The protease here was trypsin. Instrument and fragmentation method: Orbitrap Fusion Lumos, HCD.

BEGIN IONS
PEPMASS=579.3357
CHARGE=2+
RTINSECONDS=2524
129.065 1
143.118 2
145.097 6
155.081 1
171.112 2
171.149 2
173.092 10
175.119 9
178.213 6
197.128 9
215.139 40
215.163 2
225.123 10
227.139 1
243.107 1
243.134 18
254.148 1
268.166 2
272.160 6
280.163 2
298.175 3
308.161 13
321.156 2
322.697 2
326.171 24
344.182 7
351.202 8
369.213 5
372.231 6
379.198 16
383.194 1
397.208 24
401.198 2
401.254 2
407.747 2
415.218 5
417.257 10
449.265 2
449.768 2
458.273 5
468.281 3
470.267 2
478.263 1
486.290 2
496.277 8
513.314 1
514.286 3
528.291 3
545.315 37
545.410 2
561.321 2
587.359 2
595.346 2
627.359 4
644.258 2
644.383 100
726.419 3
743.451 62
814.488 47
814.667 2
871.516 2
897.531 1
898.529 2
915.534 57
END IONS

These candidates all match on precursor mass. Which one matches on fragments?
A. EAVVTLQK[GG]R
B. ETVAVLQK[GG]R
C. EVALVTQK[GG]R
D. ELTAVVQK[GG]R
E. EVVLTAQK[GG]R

Select D (ELTAVVQK[GG]R). How many b and y ions does each candidate match? 3 for A, 4 for B, 3 for C, 15 for D and 3 for E.

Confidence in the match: confident, 99%
Fragment annotation:
175.119 y1+
417.257 y2+
545.315 y3+
644.383 y4+
322.697 y4++
743.451 y5+
372.231 y5++
814.488 y6+
407.747 y6++
915.534 y7+
458.273 y7++
243.134 b2+
344.182 b3+
415.218 b4+
514.286 b5+
528.291 y3-NH3+
627.359 y4-NH3+
726.419 y5-NH3+
897.531 y7-H2O+
449.265 y7-H2O++
225.123 b2-H2O+
326.171 b3-H2O+
397.208 b4-H2O+
496.277 b5-H2O+
595.346 b6-H2O+
215.139 a2+
486.290 a5+
143.118 internal AV-CO
145.097 internal TA-CO
155.081 internal TA-H2O
171.112 internal AV
173.092 internal TA
254.148 internal TAV-H2O
272.160 internal TAV